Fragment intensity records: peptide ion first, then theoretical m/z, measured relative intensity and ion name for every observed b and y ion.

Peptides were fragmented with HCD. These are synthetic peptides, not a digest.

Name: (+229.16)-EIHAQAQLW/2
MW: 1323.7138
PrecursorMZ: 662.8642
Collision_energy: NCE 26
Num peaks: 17
205.097 5 y1
318.181 7 y2
340.700 2 b4^2
359.213 2 b1
404.729 19 b5^2
440.248 29 b6^2
446.240 1 y3
472.297 4 b2
504.277 100 b7^2
517.277 1 y4
560.819 42 b8^2
609.356 10 b3
680.393 10 b4
808.451 10 b5
879.489 10 b6
1007.547 8 b7
1120.631 1 b8

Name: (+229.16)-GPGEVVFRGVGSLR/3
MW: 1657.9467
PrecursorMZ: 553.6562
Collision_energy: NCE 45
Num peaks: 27
175.119 68 y1
287.192 20 b1
288.203 6 y2
372.727 1 y7^2
375.235 2 y3
384.244 1 b2
432.257 13 y4
441.266 22 b3
446.262 2 y8^2
495.796 2 y9^2
531.325 7 y5
536.311 5 b8^2
545.330 9 y10^2
564.822 2 b9^2
570.308 100 b4
588.346 36 y6
609.851 1 y11^2
614.356 2 b10^2
638.362 3 y12^2
642.867 6 b11^2
669.377 42 b5
686.383 7 b12^2
686.888 11 y13^2
742.925 5 b13^2
768.445 18 b6
915.514 4 b7
1227.705 2 b10

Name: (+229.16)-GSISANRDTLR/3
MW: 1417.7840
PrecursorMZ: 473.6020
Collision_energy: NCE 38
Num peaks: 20
175.119 100 y1
287.192 6 b1
288.203 8 y2
330.693 5 y5^2
374.224 48 b2
387.714 2 y6^2
389.251 58 y3
423.233 3 y7^2
458.264 13 b7^2
466.749 6 y8^2
487.308 50 b3
504.278 29 y4
515.778 63 b8^2
523.291 4 y9^2
566.301 44 b9^2
566.807 25 y10^2
574.340 36 b4
622.843 25 b10^2
645.377 12 b5
759.420 6 b6

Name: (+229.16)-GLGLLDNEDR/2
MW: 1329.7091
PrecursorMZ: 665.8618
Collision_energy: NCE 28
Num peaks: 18
175.119 89 y1
287.192 12 b1
290.146 64 y2
400.276 21 b2
419.188 2 y3
457.297 10 b3
533.231 100 y4
570.381 25 b4
648.258 6 y5
683.465 22 b5
761.342 6 y6
798.492 78 b6
874.427 3 y7
912.535 5 b7
931.448 10 y8
1041.578 24 b8
1044.532 3 y9
1156.605 33 b9

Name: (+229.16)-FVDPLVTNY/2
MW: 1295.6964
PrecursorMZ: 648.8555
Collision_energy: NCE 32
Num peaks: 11
182.081 4 y1
296.124 9 y2
377.239 4 b1
397.172 5 y3
476.307 7 b2
591.334 70 b3
688.387 33 b4
801.471 100 b5
900.539 40 b6
1001.587 8 b7
1115.630 1 b8

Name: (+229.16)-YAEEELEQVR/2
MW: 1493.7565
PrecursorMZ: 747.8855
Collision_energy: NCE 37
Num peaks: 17
175.119 62 y1
274.187 12 y2
393.234 39 b1
402.246 36 y3
464.271 23 b2
531.289 8 y4
593.313 32 b3
644.373 31 y5
722.356 40 b4
773.415 22 y6
851.398 100 b5
902.458 25 y7
964.482 39 b6
1031.500 15 y8
1093.525 46 b7
1102.537 47 y9
1221.584 17 b8

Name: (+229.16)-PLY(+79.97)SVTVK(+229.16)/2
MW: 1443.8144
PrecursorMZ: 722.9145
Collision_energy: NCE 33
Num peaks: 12
376.276 100 y1
440.307 30 b2
475.344 31 y2
576.392 37 y3
675.460 12 y4
762.492 32 y5
770.369 12 b4
869.437 19 b5
970.485 9 b6
1005.522 17 y6
1069.553 14 b7
1118.606 6 y7

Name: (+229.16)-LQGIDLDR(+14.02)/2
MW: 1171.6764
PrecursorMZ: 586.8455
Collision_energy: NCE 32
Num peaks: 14
189.135 100 y1
304.162 3 y2
343.254 27 b1
417.246 67 y3
471.313 16 b2
528.334 8 b3
532.273 4 y4
641.418 10 b4
645.357 1 y5
702.378 9 y6
756.445 52 b5
830.437 10 y7
869.529 5 b6
984.556 34 b7

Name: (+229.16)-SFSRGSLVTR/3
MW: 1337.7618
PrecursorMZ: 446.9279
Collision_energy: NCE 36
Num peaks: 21
175.119 100 y1
244.663 2 y4^2
276.167 22 y2
317.202 22 b1
354.206 22 b4^2
375.235 47 y3
382.716 7 b5^2
394.741 4 y7^2
426.232 22 b6^2
438.257 10 y8^2
464.271 35 b2
482.774 49 b7^2
488.319 28 y4
511.791 14 y9^2
532.309 43 b8^2
551.303 26 b3
575.351 20 y5
582.832 29 b9^2
632.373 74 y6
851.457 3 b6
964.541 8 b7

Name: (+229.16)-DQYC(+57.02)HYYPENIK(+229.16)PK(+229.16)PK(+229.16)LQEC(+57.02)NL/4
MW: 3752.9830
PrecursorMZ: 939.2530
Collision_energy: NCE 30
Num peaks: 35
345.197 19 b1
406.175 2 y3
467.208 100 b5^2
473.256 6 b2
548.740 76 b6^2
630.271 38 b7^2
636.319 13 b3
681.418 3 y11^3
690.677 5 b12^3
743.319 2 b9^2
757.127 6 y13^3
796.350 45 b4
800.340 4 b10^2
832.492 35 y15^3
842.114 8 b14^3
842.995 15 y10^2
856.882 2 b11^2
874.464 24 b15^3
886.847 13 y16^3
933.409 21 b5
941.201 5 y17^3
986.887 4 y18^3
993.550 4 b16^3
1021.624 14 y11^2
1035.511 7 b12^2
1073.931 2 b18^3
1078.166 6 y12^2
1096.472 10 b6
1135.187 9 y13^2
1230.671 10 y8
1248.235 71 y15^2
1259.535 10 b7
1329.766 20 y16^2
1411.298 8 y17^2
1684.982 6 y10

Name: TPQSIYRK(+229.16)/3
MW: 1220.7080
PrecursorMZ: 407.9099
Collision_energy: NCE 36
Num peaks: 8
199.108 4 b2
266.692 3 y2^2
348.224 9 y3^2
376.276 35 y1
404.766 6 y4^2
448.282 49 y5^2
512.311 100 y6^2
560.837 35 y7^2

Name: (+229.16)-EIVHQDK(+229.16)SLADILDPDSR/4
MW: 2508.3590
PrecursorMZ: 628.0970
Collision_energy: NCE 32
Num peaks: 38
175.119 2 y1
237.619 7 y4^2
262.151 50 y2
295.132 1 y5^2
354.716 9 b4^2
359.213 2 b1
377.178 1 y3
418.745 7 b5^2
436.927 8 b7^3
465.938 14 b8^3
472.297 5 b2
474.231 59 y4
476.258 7 b6^2
503.633 17 b9^3
527.312 16 b10^3
565.654 100 b11^3
571.365 16 b3
589.258 16 y5
603.349 25 b12^3
641.043 6 b13^3
647.008 2 y15^3
654.887 1 b7^2
679.386 31 b14^3
698.403 1 b8^2
702.342 13 y6
708.424 5 b4
750.079 4 b16^3
754.945 2 b9^2
779.936 2 y12^2
790.464 2 b10^2
815.426 4 y7
837.449 3 y13^2
847.978 10 b11^2
901.478 4 y14^2
904.520 3 b12^2
930.453 4 y8
1001.490 4 y9
1018.575 2 b14^2